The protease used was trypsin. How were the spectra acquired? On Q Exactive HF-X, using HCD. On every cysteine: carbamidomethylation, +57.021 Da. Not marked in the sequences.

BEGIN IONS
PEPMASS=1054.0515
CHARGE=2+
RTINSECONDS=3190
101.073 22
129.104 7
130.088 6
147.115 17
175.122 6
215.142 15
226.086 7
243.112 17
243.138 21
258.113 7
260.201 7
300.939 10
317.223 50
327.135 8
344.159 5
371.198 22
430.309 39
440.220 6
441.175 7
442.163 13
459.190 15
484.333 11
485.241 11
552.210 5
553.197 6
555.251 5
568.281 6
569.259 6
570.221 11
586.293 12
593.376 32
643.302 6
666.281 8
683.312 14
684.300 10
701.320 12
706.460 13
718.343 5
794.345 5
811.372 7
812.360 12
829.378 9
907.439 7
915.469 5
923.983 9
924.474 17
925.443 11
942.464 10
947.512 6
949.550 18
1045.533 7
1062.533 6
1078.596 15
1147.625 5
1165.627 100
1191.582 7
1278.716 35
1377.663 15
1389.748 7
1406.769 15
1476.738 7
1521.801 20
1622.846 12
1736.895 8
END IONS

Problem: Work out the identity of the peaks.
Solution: y1 +K at 147.12, y2 +L at 260.20, y3 +G at 317.22, y4 +L at 430.31, y5 +Y at 593.38, y6 +L at 706.46, y8 +NE at 949.55, y9 +E at 1078.60, y10 +S at 1165.63, y11 +I at 1278.72, y12 +Q at 1406.77, y13 +D at 1521.80, y14 +T at 1622.85, y15 +N at 1736.90, b2 +LE at 243.14, b3 +Q at 371.20, b4 +N at 485.24, b5 +T at 586.29, b6 +D at 701.32, b7 +Q at 829.38, b8 +I at 942.46, y1-H2O at 129.10, y1-NH3 at 130.09, y10-H2O at 1147.63, y12-NH3 at 1389.75, y16-H2O^2 at 923.98, y16-NH3^2 at 924.47, b5-H2O at 568.28, b5-NH3 at 569.26, b6-H2O at 683.31, b6-NH3 at 684.30, b7-H2O at 811.37, b7-NH3 at 812.36, b8-NH3 at 925.44, a2 at 215.14, prec-NH3^2 at 1045.53, QN internal at 243.11, EQ internal at 258.11, QNT internal at 344.16, QNTD internal at 459.19, imm. Q at 101.07

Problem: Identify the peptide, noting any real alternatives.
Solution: LEQNTDQISENELYLGLK [near certain]

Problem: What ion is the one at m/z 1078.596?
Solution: At m/z 1078.596: y9, corresponding to the last 9 residues (ENELYLGLK), charge 1+.